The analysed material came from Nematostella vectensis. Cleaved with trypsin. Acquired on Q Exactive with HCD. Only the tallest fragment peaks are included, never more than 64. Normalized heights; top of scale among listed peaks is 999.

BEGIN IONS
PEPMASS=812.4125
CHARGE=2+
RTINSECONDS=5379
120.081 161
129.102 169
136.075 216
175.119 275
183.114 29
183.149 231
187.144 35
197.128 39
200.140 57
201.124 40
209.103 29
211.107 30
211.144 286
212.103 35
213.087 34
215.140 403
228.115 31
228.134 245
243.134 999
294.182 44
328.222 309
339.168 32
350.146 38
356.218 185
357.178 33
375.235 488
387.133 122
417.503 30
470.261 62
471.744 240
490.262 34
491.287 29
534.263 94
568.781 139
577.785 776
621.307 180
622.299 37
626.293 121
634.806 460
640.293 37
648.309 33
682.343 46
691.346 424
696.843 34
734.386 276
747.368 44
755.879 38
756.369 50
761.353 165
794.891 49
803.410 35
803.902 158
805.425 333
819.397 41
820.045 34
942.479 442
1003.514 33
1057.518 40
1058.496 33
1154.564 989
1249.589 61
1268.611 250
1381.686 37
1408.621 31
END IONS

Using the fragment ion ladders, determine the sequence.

Neutral precursor mass: 1622.810 Da, from m/z 812.4125 at charge 2+.

y ladder from the C-terminus, baseline water + proton = 19.018:
y1 175.119: +156.101 = R
y3 375.235: +200.116 = a gap consistent with L/I + S, or T + V
y4 490.262: +115.027 = D
y5 621.307: +131.045 = M
y6 734.386: +113.079 = L/I
y7 805.425: +71.039 = A
y8 942.479: +137.054 = H
y9 1057.518: +115.039 = D
y10 1154.564: +97.046 = P
y11 1268.611: +114.047 = N
y12 1381.686: +113.075 = L/I
From the end of the y ladder to the whole peptide (MH+): 242.13 = a gap consistent with E + L/I, or K + N

b ions read from the N-terminal end; the starting point is a proton (1.007):
b2 243.134: +242.127 = a gap consistent with E + L/I, or K + N
b3 356.218: +113.084 = L/I
b4 470.261: +114.043 = N
b6 682.343: +212.082 = a gap consistent with D + P
b7 819.397: +137.054 = H
b9 1003.514: +184.117 = a gap consistent with A + L/I
b11 1249.589: +246.075 = a gap consistent with D + M
Last b ion to MH+ minus water: 356.22 = a gap, left open

Partial sequence: {242.127}LNPDHALMD{200.116}R. L = Leu or Ile.

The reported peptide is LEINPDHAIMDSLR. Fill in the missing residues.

LE accounts for the 242.127 gap (calc. 242.127).
SL accounts for the 200.116 gap (calc. 200.116).
Calculated mass 1622.809 Da; observed 1622.810 Da.

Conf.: almost certain, 99%
Ions assigned: 175.119 [y1+], 375.235 [y3+], 490.262 [y4+], 621.307 [y5+], 734.386 [y6+], 805.425 [y7+], 942.479 [y8+], 471.744 [y8++], 1057.518 [y9+], 1154.564 [y10+], 577.785 [y10++], 1268.611 [y11+], 634.806 [y11++], 1381.686 [y12+], 691.346 [y12++], 243.134 [b2+], 356.218 [b3+], 470.261 [b4+], 682.343 [b6+], 819.397 [b7+], 1003.514 [b9+], 1249.589 [b11+], 568.781 [y10-H2O++], 626.293 [y11-NH3++], 215.140 [a2+], 328.222 [a3+], 803.410 [precursor-H2O++], 803.902 [precursor-NH3++], 183.114 [internal SL-H2O], 200.140 [internal IN-CO], 201.124 [internal SL], 209.103 [internal HA], 212.103 [internal NP], 213.087 [internal PD], 228.134 [internal IN], 339.168 [internal EIN-H2O], 350.146 [internal PDH], 357.178 [internal EIN]